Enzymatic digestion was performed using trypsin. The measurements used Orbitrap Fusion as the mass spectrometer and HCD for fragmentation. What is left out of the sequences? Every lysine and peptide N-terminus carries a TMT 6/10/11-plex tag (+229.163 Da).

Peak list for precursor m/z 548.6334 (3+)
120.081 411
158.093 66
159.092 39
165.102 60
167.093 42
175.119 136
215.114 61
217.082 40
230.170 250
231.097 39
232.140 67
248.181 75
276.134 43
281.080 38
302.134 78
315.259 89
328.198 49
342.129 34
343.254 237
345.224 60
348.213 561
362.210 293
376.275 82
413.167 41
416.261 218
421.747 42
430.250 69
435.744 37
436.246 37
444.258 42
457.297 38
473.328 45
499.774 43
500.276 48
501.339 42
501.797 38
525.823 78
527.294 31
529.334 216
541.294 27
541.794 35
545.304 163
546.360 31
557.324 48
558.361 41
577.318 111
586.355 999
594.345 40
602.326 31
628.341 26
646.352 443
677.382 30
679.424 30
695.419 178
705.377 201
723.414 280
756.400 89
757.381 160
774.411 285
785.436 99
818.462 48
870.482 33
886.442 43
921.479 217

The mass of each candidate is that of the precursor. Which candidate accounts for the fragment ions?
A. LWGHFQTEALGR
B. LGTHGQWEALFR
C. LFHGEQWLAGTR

Option: A; peptide: LWGHFQTEALGR.

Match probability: 99%
Labelled peaks: 120.081 is Imm-F; 158.093 is y1-NH3+; 159.092 is Imm-W; 175.119 is y1+; 215.114 is y2-NH3+; 230.170 is cleaved tag; 231.097 is int(TE); 232.140 is y2+; 276.134 is int(FQ); 302.134 is int(TEA); 315.259 is a1+; 328.198 is y3-NH3+; 343.254 is b1+; 345.224 is y3+; 362.210 is b4++; 416.261 is y4+; 435.744 is b5++; 436.246 is b5++ 13C; 499.774 is b6++; 500.276 is b6++ 13C; 501.339 is a2+; 527.294 is y5-H2O+; 529.334 is b2+; 541.294 is b7-H2O++; 541.794 is b7-H2O++ 13C; 545.304 is y5+; 558.361 is a3+; 586.355 is b3+; 628.341 is y6-H2O+; 646.352 is y6+; 695.419 is a4+; 723.414 is b4+; 756.400 is y7-H2O+; 757.381 is y7-NH3+; 774.411 is y7+; 870.482 is b5+; 921.479 is y8+